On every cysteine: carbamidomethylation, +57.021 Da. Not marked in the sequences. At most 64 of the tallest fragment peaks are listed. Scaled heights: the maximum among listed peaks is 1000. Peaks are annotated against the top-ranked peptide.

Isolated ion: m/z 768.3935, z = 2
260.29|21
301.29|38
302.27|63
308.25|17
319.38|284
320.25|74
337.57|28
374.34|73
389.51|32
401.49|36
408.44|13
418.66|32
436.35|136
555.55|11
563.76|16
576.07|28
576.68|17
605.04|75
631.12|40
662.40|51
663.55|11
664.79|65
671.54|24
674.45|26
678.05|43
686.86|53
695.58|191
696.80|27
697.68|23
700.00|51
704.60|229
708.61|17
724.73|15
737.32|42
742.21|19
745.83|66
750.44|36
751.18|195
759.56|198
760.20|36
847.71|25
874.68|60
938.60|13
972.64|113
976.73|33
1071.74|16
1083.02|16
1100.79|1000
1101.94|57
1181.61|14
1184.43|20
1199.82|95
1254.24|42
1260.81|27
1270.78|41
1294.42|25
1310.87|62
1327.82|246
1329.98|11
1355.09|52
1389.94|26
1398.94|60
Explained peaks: y_3 at 389.51, y_5 at 674.45, y_7 at 874.68, y_9 at 1100.79, y_10 at 1199.82, y_11 at 1327.82, y_12 at 1398.94, y_12++ at 700.00, b_4 at 436.35, b_6 at 662.40, b_11 at 1260.81, b_12 at 1389.94, b_12++ at 695.58, y_11-NH3 at 1310.87, b_3-H2O at 319.38, precursor-H2O++ at 759.56, b_6 isotope at 663.55, y_9 isotope at 1101.94
Likeliest peptide: HAQVPEEARELEK, probability 99%
PTMs: none
Calculated monoisotopic mass: 1534.7740 Da
Bond coverage: 9 of 12
Precursor neutral mass: 1534.772 Da

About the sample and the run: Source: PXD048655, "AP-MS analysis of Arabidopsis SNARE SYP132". The sample is from Arabidopsis thaliana. The sample: material: plasma membrane fraction, GFP-trap co-immunoprecipitate. Proteins were subjected to digestion with trypsin. MS instrument: LTQ Orbitrap Elite | fragmentation: CID. Expect fragment mass errors of up to 0.5 m/z.